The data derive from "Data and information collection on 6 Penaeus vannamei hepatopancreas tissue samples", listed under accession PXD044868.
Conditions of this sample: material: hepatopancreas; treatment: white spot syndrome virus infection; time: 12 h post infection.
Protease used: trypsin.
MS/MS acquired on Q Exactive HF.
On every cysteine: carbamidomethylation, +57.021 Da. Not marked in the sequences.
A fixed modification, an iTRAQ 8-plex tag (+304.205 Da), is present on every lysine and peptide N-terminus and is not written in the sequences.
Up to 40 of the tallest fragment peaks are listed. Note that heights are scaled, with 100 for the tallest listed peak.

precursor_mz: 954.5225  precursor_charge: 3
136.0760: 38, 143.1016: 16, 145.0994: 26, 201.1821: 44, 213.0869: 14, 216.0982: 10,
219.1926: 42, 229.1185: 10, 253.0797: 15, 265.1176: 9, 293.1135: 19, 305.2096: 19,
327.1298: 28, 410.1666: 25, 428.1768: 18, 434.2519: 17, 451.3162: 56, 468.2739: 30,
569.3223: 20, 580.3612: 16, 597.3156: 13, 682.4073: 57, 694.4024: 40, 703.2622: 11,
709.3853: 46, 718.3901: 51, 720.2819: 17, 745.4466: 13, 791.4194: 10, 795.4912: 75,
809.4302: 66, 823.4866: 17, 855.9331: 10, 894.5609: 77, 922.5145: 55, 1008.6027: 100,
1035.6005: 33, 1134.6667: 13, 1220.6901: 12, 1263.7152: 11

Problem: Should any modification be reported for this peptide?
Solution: Modifications to report: none.

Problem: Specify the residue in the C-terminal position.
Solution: Residue: lysine (K).

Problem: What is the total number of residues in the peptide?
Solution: Residue count: 19.

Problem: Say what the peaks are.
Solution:
b(6): 1008.6027
b(5): 894.5609
b(4): 795.4912
y(4): 809.4302
b(3): 682.4073
y(1): 451.3162
y(5): 922.5145
y(3): 694.4024
imm. Y: 136.0760
y(6): 1035.6005
b(1): 468.2739
int. NPD: 327.1298
b(2): 569.3223
int. YE: 293.1135
int. PDNT: 428.1768
int. PDNTYE: 720.2819
y(2): 580.3612
int. PD: 213.0869
y(7): 1134.6667
b(8): 1220.6901
y(8): 1263.7152
int. NT: 216.0982
int. EV: 229.1185
y(4)-H2O: 791.4194
int. TY: 265.1176

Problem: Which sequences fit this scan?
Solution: YTLIVNPDNTYEVLIDNEK
Confidence in the match: firm, 99%